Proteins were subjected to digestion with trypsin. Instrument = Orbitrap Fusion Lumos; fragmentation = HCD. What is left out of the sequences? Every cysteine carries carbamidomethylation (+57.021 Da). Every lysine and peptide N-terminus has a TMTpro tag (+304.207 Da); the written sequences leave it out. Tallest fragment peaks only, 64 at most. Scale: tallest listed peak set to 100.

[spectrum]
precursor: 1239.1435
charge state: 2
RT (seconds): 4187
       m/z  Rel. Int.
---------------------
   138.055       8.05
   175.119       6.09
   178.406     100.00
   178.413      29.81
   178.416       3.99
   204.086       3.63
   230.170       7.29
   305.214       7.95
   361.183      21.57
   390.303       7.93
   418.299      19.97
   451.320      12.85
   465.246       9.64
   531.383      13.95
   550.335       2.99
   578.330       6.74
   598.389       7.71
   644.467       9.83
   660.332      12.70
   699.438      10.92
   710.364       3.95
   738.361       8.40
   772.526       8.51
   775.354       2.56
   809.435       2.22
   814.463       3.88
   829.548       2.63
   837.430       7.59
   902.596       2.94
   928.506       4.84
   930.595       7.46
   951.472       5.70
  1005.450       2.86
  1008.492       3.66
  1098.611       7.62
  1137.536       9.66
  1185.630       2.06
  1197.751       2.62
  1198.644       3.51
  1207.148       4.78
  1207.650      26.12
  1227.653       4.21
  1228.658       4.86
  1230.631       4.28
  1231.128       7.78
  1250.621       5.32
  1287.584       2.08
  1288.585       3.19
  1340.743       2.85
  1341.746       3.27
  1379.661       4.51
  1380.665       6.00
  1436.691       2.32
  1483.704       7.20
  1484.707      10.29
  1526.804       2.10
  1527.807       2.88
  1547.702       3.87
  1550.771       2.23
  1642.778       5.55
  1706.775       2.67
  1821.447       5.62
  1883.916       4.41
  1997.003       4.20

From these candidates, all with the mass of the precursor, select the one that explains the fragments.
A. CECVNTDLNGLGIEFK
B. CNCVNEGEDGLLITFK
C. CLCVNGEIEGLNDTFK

Choice C, CLCVNGEIEGLNDTFK.

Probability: 0.90
Explained peaks: {"y1": 451.320, "y3": 699.438, "b7": 1137.536, "b1": 465.246, "b3": 738.361, "cleaved tag": 305.214, "prec-NH3^2+i": 1231.128, "y2": 598.389, "y7": 1098.611, "b4": 837.430, "b2": 578.330, "b9+i": 1380.665, "b5": 951.472, "b8": 1250.621, "y8+i": 1228.658, "y5": 928.506, "b9": 1379.661, "prec-NH3^2": 1230.631, "y8": 1227.653, "a3": 710.364, "y4": 814.463, "b6": 1008.492, "y9+i": 1341.746, "a2": 550.335, "y11+i": 1527.807, "y9": 1340.743, "b10": 1436.691, "a4": 809.435, "y11": 1526.804}